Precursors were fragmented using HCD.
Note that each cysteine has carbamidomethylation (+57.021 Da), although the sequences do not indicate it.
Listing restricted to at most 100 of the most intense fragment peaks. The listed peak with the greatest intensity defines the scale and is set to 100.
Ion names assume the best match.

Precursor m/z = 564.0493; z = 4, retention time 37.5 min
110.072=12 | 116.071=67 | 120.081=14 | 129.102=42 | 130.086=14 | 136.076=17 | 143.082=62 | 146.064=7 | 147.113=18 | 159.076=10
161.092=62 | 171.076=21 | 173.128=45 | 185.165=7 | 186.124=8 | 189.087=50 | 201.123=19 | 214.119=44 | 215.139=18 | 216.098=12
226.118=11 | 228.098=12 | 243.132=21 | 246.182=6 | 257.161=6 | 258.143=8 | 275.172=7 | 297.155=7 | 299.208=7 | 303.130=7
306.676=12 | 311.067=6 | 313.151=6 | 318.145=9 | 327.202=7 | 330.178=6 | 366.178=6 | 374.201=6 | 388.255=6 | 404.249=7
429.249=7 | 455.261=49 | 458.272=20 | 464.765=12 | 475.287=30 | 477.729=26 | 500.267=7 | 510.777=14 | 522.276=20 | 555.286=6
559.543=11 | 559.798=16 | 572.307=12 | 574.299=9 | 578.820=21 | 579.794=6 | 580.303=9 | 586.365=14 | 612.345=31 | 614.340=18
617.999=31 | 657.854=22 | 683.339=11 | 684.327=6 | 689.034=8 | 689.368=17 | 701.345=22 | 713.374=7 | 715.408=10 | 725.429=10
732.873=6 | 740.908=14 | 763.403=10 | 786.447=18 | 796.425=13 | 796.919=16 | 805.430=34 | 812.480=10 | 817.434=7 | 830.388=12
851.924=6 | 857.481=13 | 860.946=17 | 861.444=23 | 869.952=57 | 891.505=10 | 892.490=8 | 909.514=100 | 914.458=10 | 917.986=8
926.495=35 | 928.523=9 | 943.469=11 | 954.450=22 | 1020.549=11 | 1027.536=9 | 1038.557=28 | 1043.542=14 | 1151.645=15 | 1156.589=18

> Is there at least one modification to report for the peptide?
Negative.

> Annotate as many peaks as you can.
110.072 Imm-H | 129.102 y(1)-18 | 130.086 y(1)-17 | 147.113 y(1) | 159.076 int. TG | 161.092 a(2) | 171.076 b(2)-18 | 173.128 int. SL-28 | 189.087 b(2) | 201.123 int. SL | 214.119 int. GGV | 215.139 int. LE-28 | 216.098 int. TGG | 228.098 b(3)-18 | 243.132 int. LE | 257.161 y(2)-18 | 258.143 y(2)-17 | 275.172 y(2) | 303.130 b(4) | 306.676 y(5)^2+ | 327.202 int. GGVL | 330.178 int. SNK | 388.255 y(3) | 455.261 y(8)^2+ | 475.287 y(4) | 510.777 y(9)-18^2+ | 559.543 precursor-18^4+ | 559.798 precursor-18^4+ isotope | 580.303 y(15)^3+ | 612.345 y(5) | 617.999 y(16)^3+ | 689.034 y(19)^3+ | 689.368 y(19)^3+ isotope | 725.429 y(6) | 740.908 y(13)^2+ | 796.425 y(14)-18^2+ | 796.919 y(14)-17^2+ | 805.430 y(14)^2+ | 860.946 y(15)-18^2+ | 861.444 y(15)-17^2+ | 869.952 y(15)^2+ | 891.505 y(8)-18 | 892.490 y(8)-17 | 909.514 y(8) | 917.986 y(16)-17^2+ | 926.495 y(16)^2+ | 1020.549 y(9)-18 | 1038.557 y(9) | 1151.645 y(10)

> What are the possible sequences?
STGGVLEESNKIEPSLHSLQK (prob. 99%)

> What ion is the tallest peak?
Ion: y(8). m/z: 909.514. Corresponds to the last 8 residues (PSLHSLQK), charge 1+.

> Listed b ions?
b2 and b4.

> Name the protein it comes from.
Protein-lysine methyltransferase METTL21C (METTL21C, Q5VZV1), residues 37 to 57.

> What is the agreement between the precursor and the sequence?
The deviation from the calculated m/z of 564.0485 is +1.4 ppm.